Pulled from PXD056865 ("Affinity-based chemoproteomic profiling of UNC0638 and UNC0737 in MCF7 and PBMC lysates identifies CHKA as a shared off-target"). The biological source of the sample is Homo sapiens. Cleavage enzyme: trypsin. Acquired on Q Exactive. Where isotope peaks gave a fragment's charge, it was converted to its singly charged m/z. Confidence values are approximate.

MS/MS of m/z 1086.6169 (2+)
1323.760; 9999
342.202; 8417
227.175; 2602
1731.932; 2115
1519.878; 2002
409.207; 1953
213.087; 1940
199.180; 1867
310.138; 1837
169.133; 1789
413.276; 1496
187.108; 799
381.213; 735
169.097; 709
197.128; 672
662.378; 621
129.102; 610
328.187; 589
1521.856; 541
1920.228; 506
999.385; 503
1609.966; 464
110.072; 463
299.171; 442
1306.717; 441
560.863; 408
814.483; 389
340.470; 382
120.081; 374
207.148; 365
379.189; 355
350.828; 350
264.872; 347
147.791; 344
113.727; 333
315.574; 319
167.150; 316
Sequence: LIDVPDPVPALDLGQQLQLK
Match probability: 0.90
Modifications: none
Intensity explained: 75%
Backbone bonds with an ion: 5 of 19
Protein's organism: Homo sapiens
Observed mass: 2171.219 Da
Order not fixed by the main ion series: V4-D6, P7-V8, P9-L13, G14-K20
Ions assigned:
m/z 129.102: y1-H2O
m/z 169.097: internal-PA
m/z 169.133: internal-VP-CO
m/z 197.128: internal-VP
m/z 199.180: a2
m/z 213.087: internal-PD
m/z 227.175: b2
m/z 299.171: internal-LGQ
m/z 310.138: internal-PDP
m/z 328.187: internal-IDV
m/z 342.202: b3
m/z 409.207: internal-VPDP
m/z 662.378: y12²⁺
m/z 814.483: y7
m/z 1323.760: y12
m/z 1519.878: y14